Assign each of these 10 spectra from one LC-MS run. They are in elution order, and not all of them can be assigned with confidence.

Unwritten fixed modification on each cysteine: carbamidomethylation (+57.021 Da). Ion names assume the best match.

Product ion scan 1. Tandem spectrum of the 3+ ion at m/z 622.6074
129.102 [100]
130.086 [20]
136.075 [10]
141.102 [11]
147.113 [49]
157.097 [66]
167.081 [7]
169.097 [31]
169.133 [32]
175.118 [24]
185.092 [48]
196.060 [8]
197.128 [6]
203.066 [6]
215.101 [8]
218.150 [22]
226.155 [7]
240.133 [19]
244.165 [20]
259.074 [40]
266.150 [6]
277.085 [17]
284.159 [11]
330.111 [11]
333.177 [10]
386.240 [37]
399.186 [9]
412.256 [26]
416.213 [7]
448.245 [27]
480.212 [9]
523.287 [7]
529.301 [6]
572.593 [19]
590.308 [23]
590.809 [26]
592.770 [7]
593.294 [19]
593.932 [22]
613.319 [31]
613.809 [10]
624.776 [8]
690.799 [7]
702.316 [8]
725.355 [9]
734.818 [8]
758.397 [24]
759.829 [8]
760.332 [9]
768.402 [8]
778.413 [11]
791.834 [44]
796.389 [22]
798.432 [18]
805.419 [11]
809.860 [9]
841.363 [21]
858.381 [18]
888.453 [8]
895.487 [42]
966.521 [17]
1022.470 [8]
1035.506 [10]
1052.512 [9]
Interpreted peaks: 147.113 y1 | 333.177 y3 | 480.212 y4 | 593.294 y5 | 778.413 y7 | 1022.470 y9 | 690.799 y12++ | 791.834 y14++ | 841.363 y15++ | 185.092 b2 | 284.159 b3 | 399.186 b4 | 129.102 y1-H2O | 130.086 y1-NH3 | 416.213 y4-CH4SO | 529.301 y5-CH4SO | 624.776 y11-NH3++ | 759.829 y14-CH4SO++ | 167.081 b2-H2O | 266.150 b3-H2O | 157.097 a2 | 760.332 y14-CH4SO++ iso1
Candidate: SPVDSDQDS[Formyl]EGKLM[Oxidation]ADK
ID confidence: 85%
Lower-ranked matches: nothing close
Theoretical neutral mass: 1864.7997 Da; Residues the ladder does not order: S1-P2, D6-D8, S9-E10, G11-K12, A15-D16

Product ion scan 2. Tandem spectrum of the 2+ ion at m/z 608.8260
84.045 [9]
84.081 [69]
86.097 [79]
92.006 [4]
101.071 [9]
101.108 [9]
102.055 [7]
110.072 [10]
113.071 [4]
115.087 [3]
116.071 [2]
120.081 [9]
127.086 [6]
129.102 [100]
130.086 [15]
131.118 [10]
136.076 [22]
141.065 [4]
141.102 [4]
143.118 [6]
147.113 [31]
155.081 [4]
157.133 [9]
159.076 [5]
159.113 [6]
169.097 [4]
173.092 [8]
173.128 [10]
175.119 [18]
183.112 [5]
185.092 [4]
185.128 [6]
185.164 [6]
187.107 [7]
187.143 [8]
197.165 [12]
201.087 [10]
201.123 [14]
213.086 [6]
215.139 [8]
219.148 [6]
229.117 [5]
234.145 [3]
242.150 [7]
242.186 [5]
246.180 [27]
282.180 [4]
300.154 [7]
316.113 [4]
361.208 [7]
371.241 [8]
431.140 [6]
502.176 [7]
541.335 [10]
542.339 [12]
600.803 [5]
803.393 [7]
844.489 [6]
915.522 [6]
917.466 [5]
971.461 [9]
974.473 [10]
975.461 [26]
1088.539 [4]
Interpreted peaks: 147.113 y1 | 246.180 y2 | 361.208 y3 | 975.461 y9 | 1088.539 y10 | 242.186 b2 | 971.461 b9 | 129.102 y1-H2O | 130.086 y1-NH3 | 101.108 a1 | 300.154 internal EGI | 316.113 internal AD[Methyl]D | 431.140 internal D[Methyl]DEG | 84.045 imm E-H2O | 84.081 imm K-NH3 | 86.097 imm L/I | 102.055 imm E
Candidate: KIAD[Methyl]DEGIDVK
ID confidence: 30%
Lower-ranked matches: KIADD[Methyl]EGIDVK (30%); KIADDE[Methyl]GIDVK (25%)
Positional isomers that this scan does not fully resolve.

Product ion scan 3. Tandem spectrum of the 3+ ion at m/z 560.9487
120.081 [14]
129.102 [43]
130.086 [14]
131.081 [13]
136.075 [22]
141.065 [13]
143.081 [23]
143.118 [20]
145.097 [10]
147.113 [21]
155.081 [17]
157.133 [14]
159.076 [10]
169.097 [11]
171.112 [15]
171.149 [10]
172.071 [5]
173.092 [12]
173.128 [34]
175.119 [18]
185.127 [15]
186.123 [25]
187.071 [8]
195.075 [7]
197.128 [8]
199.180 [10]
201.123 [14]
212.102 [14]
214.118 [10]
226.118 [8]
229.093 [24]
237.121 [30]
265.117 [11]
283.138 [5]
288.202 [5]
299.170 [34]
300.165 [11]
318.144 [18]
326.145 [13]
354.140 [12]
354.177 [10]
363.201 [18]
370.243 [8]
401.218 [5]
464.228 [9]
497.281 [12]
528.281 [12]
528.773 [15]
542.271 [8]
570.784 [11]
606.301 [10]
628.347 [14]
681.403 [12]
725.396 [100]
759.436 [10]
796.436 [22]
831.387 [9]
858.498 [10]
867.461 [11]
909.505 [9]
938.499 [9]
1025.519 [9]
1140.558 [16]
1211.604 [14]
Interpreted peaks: none made
Candidate: no peptide assigned

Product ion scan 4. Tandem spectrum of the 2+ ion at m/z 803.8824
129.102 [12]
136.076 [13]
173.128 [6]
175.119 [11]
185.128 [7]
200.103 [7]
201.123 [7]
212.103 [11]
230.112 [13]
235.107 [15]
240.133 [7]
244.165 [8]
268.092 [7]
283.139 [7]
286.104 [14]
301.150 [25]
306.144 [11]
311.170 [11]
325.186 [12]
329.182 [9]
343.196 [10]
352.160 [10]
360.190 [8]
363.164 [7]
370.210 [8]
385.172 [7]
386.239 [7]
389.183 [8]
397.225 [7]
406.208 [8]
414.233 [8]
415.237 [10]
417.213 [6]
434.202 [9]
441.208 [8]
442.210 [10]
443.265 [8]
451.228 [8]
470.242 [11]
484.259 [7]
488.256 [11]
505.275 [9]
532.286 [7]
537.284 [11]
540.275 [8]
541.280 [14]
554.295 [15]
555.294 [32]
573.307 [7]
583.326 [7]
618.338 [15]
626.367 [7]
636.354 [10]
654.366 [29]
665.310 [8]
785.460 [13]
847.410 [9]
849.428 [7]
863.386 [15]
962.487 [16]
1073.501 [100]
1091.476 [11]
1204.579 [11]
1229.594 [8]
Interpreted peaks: 175.119 y1 | 618.338 y6 | 847.410 y9 | 1073.501 y11 | 1229.594 y13 | 235.107 b2 | 306.144 b3 | 434.202 b5 | 406.208 a5 | 200.103 internal AAG | 325.186 internal AGVP | 136.076 imm Y
Candidate: YAAAGVPEGGDAVMAAR with an M+1 precursor
ID confidence: 90%
Lower-ranked matches: nothing close
Theoretical neutral mass: 1604.7617 Da; Residues the ladder does not order: Y1-A2, P7-E8, G9-D11, A12-A16

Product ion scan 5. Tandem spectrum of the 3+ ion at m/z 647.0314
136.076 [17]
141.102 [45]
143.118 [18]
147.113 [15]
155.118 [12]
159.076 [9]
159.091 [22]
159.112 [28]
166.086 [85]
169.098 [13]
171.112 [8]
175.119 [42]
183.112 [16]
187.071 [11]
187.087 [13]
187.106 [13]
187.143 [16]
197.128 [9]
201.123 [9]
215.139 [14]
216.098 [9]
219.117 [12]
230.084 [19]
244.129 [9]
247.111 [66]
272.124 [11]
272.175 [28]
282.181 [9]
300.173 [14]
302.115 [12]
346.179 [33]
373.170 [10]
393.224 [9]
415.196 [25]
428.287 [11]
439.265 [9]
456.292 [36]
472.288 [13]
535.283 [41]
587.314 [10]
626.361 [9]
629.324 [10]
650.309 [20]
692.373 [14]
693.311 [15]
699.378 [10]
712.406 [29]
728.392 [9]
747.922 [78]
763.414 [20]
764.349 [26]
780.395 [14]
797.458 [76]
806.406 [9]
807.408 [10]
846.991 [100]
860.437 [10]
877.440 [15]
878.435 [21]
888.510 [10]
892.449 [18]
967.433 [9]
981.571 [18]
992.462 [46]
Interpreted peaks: none made
Candidate: no peptide assigned

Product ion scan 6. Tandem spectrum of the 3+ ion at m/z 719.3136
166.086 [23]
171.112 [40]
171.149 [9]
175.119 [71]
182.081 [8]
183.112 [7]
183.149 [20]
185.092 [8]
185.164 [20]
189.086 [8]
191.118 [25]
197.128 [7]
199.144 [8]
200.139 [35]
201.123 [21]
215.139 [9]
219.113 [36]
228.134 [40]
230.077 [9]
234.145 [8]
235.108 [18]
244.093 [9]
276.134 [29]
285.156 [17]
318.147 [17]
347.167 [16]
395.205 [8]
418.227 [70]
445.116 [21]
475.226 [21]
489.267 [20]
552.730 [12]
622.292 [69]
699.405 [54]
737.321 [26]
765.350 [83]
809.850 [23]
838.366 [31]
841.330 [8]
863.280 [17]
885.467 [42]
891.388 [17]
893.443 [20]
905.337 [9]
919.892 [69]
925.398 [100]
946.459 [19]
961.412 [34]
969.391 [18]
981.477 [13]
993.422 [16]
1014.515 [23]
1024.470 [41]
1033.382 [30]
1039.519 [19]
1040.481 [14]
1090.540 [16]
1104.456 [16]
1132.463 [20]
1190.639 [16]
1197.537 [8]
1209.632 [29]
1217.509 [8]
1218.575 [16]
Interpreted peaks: 175.119 y1 | 347.167 y3 | 475.226 y4 | 622.292 y5 | 737.321 y6 | 838.366 y7 | 925.398 y8 | 1024.470 y9 | 809.850 y14++ | 891.388 y15++ | 919.892 y16++ | 993.422 y17++ | 171.112 b2 | 318.147 b3 | 905.337 b8 | 1033.382 b9 | 1132.463 b10 | 961.412 y17-CH4SO++ | 841.330 b8-CH4SO | 969.391 b9-CH4SO | 1104.456 a10
Candidate: GIM[Oxidation]GYTEDQVVSTDFQGDR, carrying a sodium ion in place of a proton (+21.982 Da) at an undetermined site
ID confidence: 90%
Lower-ranked matches: nothing close

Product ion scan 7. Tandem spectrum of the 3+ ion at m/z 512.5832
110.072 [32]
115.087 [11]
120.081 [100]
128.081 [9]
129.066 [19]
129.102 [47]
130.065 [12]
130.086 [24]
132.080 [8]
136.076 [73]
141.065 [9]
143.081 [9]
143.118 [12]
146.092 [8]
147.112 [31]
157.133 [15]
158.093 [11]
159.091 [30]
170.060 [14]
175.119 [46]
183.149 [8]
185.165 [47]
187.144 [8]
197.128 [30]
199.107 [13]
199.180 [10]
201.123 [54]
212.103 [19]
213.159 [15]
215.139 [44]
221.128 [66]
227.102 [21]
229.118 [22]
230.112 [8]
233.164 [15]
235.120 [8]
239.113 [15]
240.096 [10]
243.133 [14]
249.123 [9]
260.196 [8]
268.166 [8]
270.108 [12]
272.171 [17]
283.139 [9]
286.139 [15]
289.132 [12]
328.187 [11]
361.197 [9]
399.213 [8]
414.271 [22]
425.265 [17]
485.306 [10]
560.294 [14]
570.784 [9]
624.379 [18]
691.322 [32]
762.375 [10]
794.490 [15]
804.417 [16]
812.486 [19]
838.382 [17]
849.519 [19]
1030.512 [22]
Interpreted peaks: 175.119 y1 | 560.294 y4 | 804.417 y6 | 1030.512 y8 | 249.123 b2 | 158.093 y1-NH3 | 221.128 a2 | 110.072 imm H | 120.081 imm F
Candidate: TFQQ[Deamidated]PEIMTHFR
ID confidence: 30%
Lower-ranked matches: TFQ[Deamidated]QPEIMTHFR (30%); TFQQPEIMTHFR with an M+1 precursor (5%)
The 1 Da shift has two readings: isotope or deamidation.

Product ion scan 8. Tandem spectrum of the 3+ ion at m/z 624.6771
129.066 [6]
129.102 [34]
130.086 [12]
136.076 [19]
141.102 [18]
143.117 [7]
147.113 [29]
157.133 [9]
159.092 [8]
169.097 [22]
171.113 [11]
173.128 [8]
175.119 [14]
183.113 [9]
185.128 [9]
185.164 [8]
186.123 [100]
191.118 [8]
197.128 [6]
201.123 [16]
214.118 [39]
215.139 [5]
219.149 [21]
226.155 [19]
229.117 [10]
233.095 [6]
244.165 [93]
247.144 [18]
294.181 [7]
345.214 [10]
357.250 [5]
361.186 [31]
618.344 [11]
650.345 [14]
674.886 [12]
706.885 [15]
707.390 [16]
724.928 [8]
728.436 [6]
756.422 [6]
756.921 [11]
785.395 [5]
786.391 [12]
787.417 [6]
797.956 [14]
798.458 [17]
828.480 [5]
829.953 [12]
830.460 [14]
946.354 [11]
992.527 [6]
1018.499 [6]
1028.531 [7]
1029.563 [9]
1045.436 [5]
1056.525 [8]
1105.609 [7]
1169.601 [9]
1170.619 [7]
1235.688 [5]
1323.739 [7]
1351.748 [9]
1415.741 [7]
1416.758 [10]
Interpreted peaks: 147.113 y1 | 244.165 y2 | 357.250 y3 | 650.345 y12++ | 706.885 y13++ | 756.422 y14++ | 829.953 y15++ | 214.118 b2 | 361.186 b3 | 129.102 y1-H2O | 130.086 y1-NH3 | 226.155 y2-H2O | 1235.688 y12-CH4SO | 618.344 y12-CH4SO++ | 674.886 y13-CH4SO++ | 797.956 y15-CH4SO++ | 186.123 a2 | 707.390 y13++ iso1 | 798.458 y15-CH4SO++ iso1 | 830.460 y15++ iso1
Candidate: NVFVIGQGNRPM[Oxidation]VSLPK
ID confidence: 85%
Lower-ranked matches: nothing close
Theoretical neutral mass: 1871.0087 Da; Residues the ladder does not order: N1-V2, G6-S14

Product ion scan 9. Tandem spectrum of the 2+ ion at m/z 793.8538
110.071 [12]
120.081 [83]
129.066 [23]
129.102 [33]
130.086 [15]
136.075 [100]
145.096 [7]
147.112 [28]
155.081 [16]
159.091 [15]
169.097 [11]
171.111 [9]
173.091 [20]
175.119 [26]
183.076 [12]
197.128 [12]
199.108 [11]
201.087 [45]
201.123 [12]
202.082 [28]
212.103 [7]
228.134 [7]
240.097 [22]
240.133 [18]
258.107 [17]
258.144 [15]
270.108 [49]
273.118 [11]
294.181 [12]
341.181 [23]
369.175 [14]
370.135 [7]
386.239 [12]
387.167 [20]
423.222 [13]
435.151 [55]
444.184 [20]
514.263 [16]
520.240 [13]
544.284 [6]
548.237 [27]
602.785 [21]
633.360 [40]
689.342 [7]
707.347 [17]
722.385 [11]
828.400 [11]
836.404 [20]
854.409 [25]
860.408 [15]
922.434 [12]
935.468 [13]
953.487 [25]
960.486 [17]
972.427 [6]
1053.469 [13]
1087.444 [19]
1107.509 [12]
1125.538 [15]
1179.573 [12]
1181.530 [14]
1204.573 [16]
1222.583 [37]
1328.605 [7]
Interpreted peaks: 147.112 y1 | 423.222 y3 | 633.360 y5 | 922.434 y7 | 1053.469 y8 | 1181.530 y10 | 1328.605 y11 | 258.107 b2 | 129.102 y1-H2O | 130.086 y1-NH3 | 258.144 y2-H2O | 240.097 b2-H2O | 387.167 b3-H2O | 444.184 b4-H2O | 120.081 imm F
Candidate: EQFGAMCEPLFEK with an M+1 precursor
ID confidence: 99%
Lower-ranked matches: nothing close
Theoretical neutral mass: 1584.6953 Da; Residues the ladder does not order: E1-Q2, G4-A5, C7-E8, P9-L10, F11-E12

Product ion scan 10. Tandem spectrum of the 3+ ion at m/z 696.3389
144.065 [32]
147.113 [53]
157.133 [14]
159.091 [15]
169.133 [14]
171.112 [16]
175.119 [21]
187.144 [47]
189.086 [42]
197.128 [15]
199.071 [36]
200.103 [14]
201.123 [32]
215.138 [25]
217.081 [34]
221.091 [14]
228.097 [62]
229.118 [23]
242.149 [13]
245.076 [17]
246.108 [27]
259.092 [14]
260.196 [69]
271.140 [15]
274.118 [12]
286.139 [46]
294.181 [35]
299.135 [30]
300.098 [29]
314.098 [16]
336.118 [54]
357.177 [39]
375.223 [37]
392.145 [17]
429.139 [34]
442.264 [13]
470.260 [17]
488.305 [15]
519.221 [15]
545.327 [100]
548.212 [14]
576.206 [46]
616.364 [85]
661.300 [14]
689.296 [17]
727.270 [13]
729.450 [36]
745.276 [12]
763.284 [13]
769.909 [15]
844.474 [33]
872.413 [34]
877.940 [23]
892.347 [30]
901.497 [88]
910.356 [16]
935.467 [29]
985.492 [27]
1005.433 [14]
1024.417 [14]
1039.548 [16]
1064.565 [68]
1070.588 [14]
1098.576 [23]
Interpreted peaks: 147.113 y1 | 260.196 y2 | 375.223 y3 | 488.305 y4 | 545.327 y5 | 616.364 y6 | 729.450 y7 | 844.474 y8 | 901.497 y9 | 1064.565 y10 | 246.108 b3 | 519.221 b5 | 763.284 b7 | 910.356 b8 | 228.097 b3-H2O | 299.135 b4-H2O | 745.276 b7-H2O | 892.347 b8-H2O | 1005.433 b9-H2O | 171.112 internal GL | 201.123 internal DL-CO | 217.081 internal DE-CO | 221.091 internal YG | 229.118 internal DL | 242.149 internal LAG | 245.076 internal DE | 274.118 internal AW[Oxidation] | 286.139 internal GDL | 336.118 internal YGD | 357.177 internal GDLA | 392.145 internal DEF | 159.091 imm W
Candidate: SGTAW[Oxidation]DEFIYGDLAGLDLK
ID confidence: 75%
Lower-ranked matches: nothing close

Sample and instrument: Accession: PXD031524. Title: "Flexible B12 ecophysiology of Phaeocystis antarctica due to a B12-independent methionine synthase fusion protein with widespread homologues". The sample under study is from Phaeocystis antarctica. The study examines how the Antarctic haptophyte Phaeocystis antarctica responds to a matrix of iron and vitamin B12 conditions, testing whether it requires B12. Cultures were analysed by label-free shotgun proteomics with proteogenomics, which detected a B12-independent methionine synthase fusion protein (MetE-fusion). Tryptic digests of culture proteins; trap and C18 reverse-phase nano-LC (140 min gradient) on a Q Exactive Orbitrap, data-dependent top-10 MS2, label-free. Digestion enzyme: trypsin. Spectrometer: Q Exactive.